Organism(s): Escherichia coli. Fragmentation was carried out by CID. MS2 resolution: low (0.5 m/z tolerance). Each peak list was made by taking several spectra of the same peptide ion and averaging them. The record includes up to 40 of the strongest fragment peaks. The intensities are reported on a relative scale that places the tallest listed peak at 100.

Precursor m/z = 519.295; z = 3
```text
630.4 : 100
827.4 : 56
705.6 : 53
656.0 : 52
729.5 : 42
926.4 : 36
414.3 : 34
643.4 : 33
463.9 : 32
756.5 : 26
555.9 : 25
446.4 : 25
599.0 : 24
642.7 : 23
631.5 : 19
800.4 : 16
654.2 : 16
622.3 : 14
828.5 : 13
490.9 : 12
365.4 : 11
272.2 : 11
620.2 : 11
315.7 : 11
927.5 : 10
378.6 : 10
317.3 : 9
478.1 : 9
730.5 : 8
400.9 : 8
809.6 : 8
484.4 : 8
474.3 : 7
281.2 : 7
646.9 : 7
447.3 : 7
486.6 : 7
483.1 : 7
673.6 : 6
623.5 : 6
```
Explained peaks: y5 at 630.4, y5^2+ at 315.7, y7 +GI at 800.4, y7^2+ at 400.9, b7 at 756.5, b7^2+ at 378.6, b9 +GI at 926.4, b9^2+ at 463.9, y11-H2O^2+ at 599.0, y5 isotope at 631.5, b9 isotope at 927.5
Hits:
  VEILTEAGINIVER (tentative)